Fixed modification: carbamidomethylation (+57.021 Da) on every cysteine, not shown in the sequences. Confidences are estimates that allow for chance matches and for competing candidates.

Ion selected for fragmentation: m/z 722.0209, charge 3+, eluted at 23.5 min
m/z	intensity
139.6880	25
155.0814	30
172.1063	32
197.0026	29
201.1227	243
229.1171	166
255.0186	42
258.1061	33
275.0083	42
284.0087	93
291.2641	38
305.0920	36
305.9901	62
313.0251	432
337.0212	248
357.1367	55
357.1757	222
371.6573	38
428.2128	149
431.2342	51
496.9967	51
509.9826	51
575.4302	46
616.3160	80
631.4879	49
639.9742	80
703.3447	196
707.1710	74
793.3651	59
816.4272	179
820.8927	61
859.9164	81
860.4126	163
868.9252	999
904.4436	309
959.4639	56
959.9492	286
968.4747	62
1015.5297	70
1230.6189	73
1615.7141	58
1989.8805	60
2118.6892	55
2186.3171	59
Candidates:
1. VEQAPSGQHSQAQLSGQQQR (good, 90%)
PTMs: none
Molecular formula: C87H142N32O33
Precursor mass error: -0.4 ppm
Explained intensity: 64%
Bonds covered: 9 of 19
From protein: DNA-directed RNA polymerase, mitochondrial (POLRMT, O00411)
Residues: 206-225
Species: Homo sapiens
Precursor neutral mass: 2163.041 Da
Order not shown by the fragments: V1-E2, P5-H9, S10-Q11, A12-Q13, G16-Q17, Q18-R20
Marked peaks: 201.1227 a2; 229.1171 b2; 258.1061 internal EQ; 357.1757 b3; 428.2128 b4; 431.2342 y3; 616.3160 y5; 703.3447 y6; 816.4272 y7; 859.9164 y16-18^2; 860.4126 y16-17^2; 868.9252 y16^2; 904.4436 y17^2; 959.4639 y18-18^2; 959.9492 y18-17^2; 968.4747 y18^2; 1015.5297 y9; 1230.6189 y11

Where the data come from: The sample under study is from Homo sapiens. The method of fragmentation was HCD.